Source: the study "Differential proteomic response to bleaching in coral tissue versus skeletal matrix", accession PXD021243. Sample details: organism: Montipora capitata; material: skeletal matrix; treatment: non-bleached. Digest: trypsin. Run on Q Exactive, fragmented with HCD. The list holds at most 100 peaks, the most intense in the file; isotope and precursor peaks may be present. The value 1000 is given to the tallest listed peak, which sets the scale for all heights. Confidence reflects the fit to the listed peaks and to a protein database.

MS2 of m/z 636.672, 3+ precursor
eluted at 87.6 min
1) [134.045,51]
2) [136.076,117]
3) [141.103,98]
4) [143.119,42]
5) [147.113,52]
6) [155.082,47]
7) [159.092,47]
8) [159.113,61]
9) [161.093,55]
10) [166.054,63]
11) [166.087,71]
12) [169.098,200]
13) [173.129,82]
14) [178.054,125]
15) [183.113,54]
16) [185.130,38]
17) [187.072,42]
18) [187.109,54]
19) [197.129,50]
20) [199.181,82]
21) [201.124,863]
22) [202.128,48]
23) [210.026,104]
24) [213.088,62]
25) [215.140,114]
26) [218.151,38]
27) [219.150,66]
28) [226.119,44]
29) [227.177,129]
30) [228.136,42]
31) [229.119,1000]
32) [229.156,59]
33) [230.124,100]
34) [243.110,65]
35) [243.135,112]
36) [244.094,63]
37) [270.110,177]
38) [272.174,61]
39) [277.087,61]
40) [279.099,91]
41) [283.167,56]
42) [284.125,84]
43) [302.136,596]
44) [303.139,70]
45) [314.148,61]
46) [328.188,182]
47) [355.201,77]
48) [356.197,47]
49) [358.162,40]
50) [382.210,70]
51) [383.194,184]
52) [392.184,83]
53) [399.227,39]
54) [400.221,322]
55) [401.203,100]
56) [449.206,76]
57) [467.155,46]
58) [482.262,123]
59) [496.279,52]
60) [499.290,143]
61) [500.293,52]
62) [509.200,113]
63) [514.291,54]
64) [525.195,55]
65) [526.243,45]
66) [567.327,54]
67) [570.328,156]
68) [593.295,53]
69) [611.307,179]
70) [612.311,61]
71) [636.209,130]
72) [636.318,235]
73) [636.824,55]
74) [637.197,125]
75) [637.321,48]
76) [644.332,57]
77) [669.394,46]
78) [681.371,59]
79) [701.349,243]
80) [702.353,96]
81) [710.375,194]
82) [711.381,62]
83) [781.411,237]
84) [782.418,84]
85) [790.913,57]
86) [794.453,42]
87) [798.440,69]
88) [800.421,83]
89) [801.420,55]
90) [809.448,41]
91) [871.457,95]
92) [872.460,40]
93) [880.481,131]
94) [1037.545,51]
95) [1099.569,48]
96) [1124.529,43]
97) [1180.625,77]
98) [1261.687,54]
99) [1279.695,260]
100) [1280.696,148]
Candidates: {"DLVPGDIVEVAVGDKVPAD": "uncertain, 50%", "DIVPGDIVEVAVGDKVPAD": "uncertain, 50%"}
These differ only by I and L, which have the same mass.
Precursor neutral mass: 1906.994 Da
Matched peaks, assuming the first: 134.045 [y1] | 141.103 [internal-PA-28] | 155.082 [internal-PG] | 169.098 [internal-PA] | 187.072 [y2-18] | 197.129 [internal-VP] | 201.124 [a2] | 202.128 [a2 iso1] | 228.136 [internal-AVG] | 229.119 [b2] | 230.124 [b2 iso1] | 270.110 [internal-PGD] | 284.125 [y3-18] | 302.136 [y3] | 303.139 [y3 iso1] | 328.188 [b3] | 383.194 [y4-18] | 399.227 [internal-VEVA] | 400.221 [internal-VGDK] | 401.203 [y4] | 482.262 [b5] | 611.307 [internal-PGDIVE] | 612.311 [internal-PGDIVE iso1] | 644.332 [y6] | 701.349 [y7] | 702.353 [y7 iso1] | 710.375 [b7] | 711.381 [b7 iso1] | 790.913 [y16^2] | 800.421 [y8] | 801.420 [y8 iso1] | 809.448 [b8] | 871.457 [y9] | 872.460 [y9 iso1] | 1099.569 [y11] | 1180.625 [y12-18]